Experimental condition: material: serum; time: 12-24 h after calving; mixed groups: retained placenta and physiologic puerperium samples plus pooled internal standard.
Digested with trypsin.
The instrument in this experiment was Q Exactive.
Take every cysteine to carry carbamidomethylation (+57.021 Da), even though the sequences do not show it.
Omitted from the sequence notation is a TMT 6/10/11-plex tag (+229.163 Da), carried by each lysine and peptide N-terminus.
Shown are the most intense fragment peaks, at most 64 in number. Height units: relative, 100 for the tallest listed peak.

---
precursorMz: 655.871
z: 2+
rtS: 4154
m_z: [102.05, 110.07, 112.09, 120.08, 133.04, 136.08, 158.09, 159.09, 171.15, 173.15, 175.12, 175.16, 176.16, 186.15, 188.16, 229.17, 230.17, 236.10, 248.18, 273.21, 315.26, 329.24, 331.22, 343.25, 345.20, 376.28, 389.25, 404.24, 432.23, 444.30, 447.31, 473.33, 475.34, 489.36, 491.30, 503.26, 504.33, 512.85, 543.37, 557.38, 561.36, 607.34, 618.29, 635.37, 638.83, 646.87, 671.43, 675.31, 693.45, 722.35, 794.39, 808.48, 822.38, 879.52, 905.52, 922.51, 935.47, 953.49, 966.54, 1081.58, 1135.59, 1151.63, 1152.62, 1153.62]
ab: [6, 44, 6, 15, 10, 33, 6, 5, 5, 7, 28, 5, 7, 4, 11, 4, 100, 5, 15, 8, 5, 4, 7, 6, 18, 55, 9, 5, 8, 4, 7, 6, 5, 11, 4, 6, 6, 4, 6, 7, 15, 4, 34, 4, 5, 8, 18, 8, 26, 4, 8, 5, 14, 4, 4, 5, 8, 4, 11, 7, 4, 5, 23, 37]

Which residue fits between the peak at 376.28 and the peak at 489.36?
The gap is 113.08, which matches leucine or isoleucine (L/I), residue mass 113.08.

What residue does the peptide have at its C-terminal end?
Lysine, K.

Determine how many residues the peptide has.
8 residues.

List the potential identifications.
DSADGFLK
Probability correct: 0.99

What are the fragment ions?
* 376.28 = y1
* 489.36 = y2
* 693.45 = y4
* 808.48 = y5
* 966.54 = y7
* 345.20 = b1
* 432.23 = b2
* 503.26 = b3
* 618.29 = b4
* 675.31 = b5
* 822.38 = b6
* 935.47 = b7
* 404.24 = a2
* 794.39 = a6
* 646.87 = prec-H2O^2
* 120.08 = imm F
* 230.17 = cleaved tag

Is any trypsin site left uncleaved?
No missed cleavages.

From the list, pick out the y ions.
y1, y2, y4, y5 and y7.

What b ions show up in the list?
b1, b2, b3, b4, b5, b6 and b7.

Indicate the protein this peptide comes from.
Serotransferrin (TF, Q29443), residues 320 to 327.